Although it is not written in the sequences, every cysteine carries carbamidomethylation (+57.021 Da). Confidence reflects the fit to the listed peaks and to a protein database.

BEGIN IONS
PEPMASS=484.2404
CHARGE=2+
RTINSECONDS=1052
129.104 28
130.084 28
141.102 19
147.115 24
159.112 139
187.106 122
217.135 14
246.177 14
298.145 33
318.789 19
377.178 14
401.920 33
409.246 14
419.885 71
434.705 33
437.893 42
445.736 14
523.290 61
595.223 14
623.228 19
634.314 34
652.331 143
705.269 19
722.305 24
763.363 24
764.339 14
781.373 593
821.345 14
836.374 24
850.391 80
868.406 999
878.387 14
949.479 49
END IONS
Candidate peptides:
- VSEENYVK | almost certain
Modified residues: none
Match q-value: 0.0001
Protein match: 5-methyltetrahydropteroyltriglutamate--homocysteine S-methyltransferase (CEY00_Acc08366, A0A2R6R7K8)
Residues the ladder does not order: none
Fragment matches: 147.115 -> y1+, 246.177 -> y2+, 409.246 -> y3+, 523.290 -> y4+, 652.331 -> y5+, 781.373 -> y6+, 868.406 -> y7+, 434.705 -> y7++, 187.106 -> b2+, 722.305 -> b6+, 130.084 -> y1-NH3+, 634.314 -> y5-H2O+, 763.363 -> y6-H2O+, 764.339 -> y6-NH3+, 850.391 -> y7-H2O+, 298.145 -> b3-H2O+, 705.269 -> b6-NH3+, 159.112 -> a2+

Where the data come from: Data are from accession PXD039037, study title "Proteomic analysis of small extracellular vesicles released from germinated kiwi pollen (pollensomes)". The specimen is from Actinidia chinensis. Recorded for this sample: material: extracellular vesicles from pollen; treatment: germinated pollen; medium: germination medium (10% sucrose, boric acid, calcium nitrate). The proteins were cleaved with trypsin. Instrument used: TripleTOF 6600.